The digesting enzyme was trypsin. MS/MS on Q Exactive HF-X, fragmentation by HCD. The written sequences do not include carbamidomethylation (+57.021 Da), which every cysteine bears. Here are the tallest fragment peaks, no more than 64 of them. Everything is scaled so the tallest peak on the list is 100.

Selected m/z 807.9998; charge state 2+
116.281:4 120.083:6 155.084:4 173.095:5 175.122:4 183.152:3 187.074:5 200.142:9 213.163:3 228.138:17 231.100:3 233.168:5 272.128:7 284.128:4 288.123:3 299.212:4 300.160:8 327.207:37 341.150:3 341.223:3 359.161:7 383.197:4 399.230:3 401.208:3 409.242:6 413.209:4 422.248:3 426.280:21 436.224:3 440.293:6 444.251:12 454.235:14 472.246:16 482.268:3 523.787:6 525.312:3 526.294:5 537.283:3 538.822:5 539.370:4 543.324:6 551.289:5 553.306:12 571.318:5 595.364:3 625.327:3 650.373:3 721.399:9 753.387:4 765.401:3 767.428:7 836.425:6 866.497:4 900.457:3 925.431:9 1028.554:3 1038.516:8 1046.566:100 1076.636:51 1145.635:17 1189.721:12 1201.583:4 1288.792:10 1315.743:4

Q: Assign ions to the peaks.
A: {"y1": 175.122, "a2": 200.142, "b2": 228.138, "a3": 299.212, "b3": 327.207, "internal STIP": 399.230, "b4": 426.280, "y10++": 538.822, "y11++": 595.364, "y7": 767.428, "y8": 866.497, "y10": 1076.636, "y11": 1189.721, "y12": 1288.792}

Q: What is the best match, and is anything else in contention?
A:
1. NLVVLPIVGSTIPHR - 0.99
Further peaks fit a co-eluting peptide: ATEGLVPIDGLEQFK/2 at m/z 808.94, with b2 173.095, b4 359.161, y3 422.248, b5 472.246, y4 551.289, b6 571.318, y6 721.399, y7 836.425, y9 1046.566, y10 1145.635, y12 1315.743